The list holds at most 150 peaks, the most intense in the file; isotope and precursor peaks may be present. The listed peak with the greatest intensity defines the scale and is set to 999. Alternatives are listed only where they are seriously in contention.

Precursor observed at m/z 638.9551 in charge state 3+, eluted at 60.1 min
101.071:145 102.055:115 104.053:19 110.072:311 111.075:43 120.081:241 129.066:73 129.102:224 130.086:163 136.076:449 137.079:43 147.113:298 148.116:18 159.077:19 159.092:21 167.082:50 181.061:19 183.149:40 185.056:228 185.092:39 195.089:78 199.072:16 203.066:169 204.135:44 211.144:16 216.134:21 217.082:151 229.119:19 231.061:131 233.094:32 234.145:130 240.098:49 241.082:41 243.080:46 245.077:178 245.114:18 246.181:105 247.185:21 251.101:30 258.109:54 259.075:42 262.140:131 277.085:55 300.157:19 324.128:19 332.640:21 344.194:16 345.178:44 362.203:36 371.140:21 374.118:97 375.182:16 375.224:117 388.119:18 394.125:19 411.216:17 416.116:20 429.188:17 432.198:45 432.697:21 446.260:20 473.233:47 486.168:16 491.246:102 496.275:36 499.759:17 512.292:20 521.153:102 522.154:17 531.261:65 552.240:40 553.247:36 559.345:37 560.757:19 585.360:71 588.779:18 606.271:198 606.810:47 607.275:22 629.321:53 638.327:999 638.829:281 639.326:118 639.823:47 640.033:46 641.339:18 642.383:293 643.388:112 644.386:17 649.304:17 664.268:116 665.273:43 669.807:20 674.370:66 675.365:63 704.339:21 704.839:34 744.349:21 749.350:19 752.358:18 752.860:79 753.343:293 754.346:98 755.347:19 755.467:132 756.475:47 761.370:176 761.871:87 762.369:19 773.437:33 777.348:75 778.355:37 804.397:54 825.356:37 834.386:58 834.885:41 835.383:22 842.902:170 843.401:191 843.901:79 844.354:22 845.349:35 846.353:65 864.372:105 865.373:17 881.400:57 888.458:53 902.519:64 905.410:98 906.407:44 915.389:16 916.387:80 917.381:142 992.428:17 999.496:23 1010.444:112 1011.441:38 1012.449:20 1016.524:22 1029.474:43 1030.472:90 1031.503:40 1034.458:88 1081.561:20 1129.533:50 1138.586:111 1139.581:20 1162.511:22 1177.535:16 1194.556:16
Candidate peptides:
* DDYNRLQEQFDEQSK: confident, 99%
Elemental formula: C80H119N23O32
Error: +2.3 ppm
Cleavages seen: 13 of 14
Protein's organism: Homo sapiens
Precursor neutral mass: 1913.843 Da
Residues whose order the peaks leave open: none
What each peak is: 136.076: imm Y; 147.113: y(1); 753.343: y(6); 120.081: imm F; 129.102: y(1)-H2O; 606.271: y(5); 843.401: y(13)++ iso1; 245.077: internal DE; 761.370: y(12)++; 842.902: y(13)++; 203.066: a(2); 130.086: y(1)-NH3; 217.082: internal DE-CO; 101.071: imm Q; 231.061: b(2); 234.145: y(2); 664.268: b(5); 102.055: imm E; 1010.444: y(8); 864.372: y(7)-NH3; 491.246: y(4); 905.410: b(7); 754.346: y(6) iso1; 1034.458: b(8); 761.871: y(12)++ iso1; 843.901: y(13)++ iso2; 752.860: y(12)-NH3++; 777.348: b(6); 834.386: y(13)-NH3++; 881.400: y(7); 258.109: internal QE; 240.098: internal QE-H2O; 473.233: y(4)-H2O; 432.198: y(7)-H2O++; 345.178: y(3)-NH3; 906.407: b(7) iso1; 665.273: b(5) iso1; 137.079: imm Y iso1; 834.885: y(13)-NH3++ iso1; 1011.441: y(8) iso1; 778.355: b(6) iso1; 362.203: y(3); 704.839: y(11)++ iso1; 607.275: y(5) iso1; 835.383: y(13)-NH3++ iso2; 1162.511: b(9); 216.134: y(2)-H2O; 432.697: y(7)-H2O++ iso1; 704.339: y(11)++; 332.640: b(5)++; 1012.449: y(8) iso2; 512.292: internal NRLQ; 324.128: b(5)-NH3++; 394.125: b(3); 762.369: y(12)++ iso2; 755.347: y(6) iso2; 148.116: y(1) iso1; 752.358: y(12)-H2O++; 992.428: y(8)-H2O; 865.373: y(7)-NH3 iso1; 344.194: y(3)-H2O

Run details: Sample organism: Homo sapiens. Recorded for this sample: method: Q Exactive, LC-MS/MS. For digestion, trypsin was used. Precursor fragmentation: HCD.